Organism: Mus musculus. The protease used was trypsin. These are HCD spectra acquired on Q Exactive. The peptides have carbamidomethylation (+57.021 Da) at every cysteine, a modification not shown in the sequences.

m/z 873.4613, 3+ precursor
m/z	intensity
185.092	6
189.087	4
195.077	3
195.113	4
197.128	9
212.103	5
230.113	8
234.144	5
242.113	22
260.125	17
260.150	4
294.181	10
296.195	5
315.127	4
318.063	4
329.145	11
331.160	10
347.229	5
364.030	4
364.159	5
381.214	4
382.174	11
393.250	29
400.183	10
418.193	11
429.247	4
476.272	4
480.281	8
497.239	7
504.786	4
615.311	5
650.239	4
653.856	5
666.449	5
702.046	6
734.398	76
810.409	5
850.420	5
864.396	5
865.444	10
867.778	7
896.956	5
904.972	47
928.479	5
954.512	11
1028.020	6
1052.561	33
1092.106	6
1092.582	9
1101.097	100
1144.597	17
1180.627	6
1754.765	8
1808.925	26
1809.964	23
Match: TSAASPPVVPSAEQPRPIVEEELSK
Reliability: good
Runners-up: none
Mods: none; Mass error: +0.8 ppm; Matched intensity: 67%; Backbone bonds with an ion: 10 of 24; From protein: Protein phosphatase inhibitor 2 (Ppp1r2, Q9DCL8); Position in protein: 19-43; Precursor neutral mass: 2617.362 Da; Stretches of unproven order: T1-S2, P7-V8, P10-E21, S24-K25
Labelled peaks:
- 185.092: SP internal
- 189.087: b2
- 195.113: PP internal
- 197.128: PV internal
- 212.103: SAA-H2O internal
- 230.113: SAA internal
- 234.144: y2
- 242.113: b3-H2O
- 260.125: b3
- 294.181: PPV internal
- 296.195: PVV internal
- 329.145: AEQ internal
- 331.160: b4
- 347.229: y3
- 381.214: SPPV internal
- 393.250: PPVV internal
- 400.183: b5-H2O
- 418.193: b5
- 476.272: y4
- 480.281: PVVPS internal
- 497.239: b6-H2O
- 867.778: precursor-NH3(3+)
- 904.972: y16(2+)
- 954.512: y17(2+)
- 1052.561: y19(2+)
- 1092.106: y20-H2O(2+)
- 1092.582: y20-NH3(2+)
- 1101.097: y20(2+)
- 1144.597: y21(2+)
- 1808.925: y16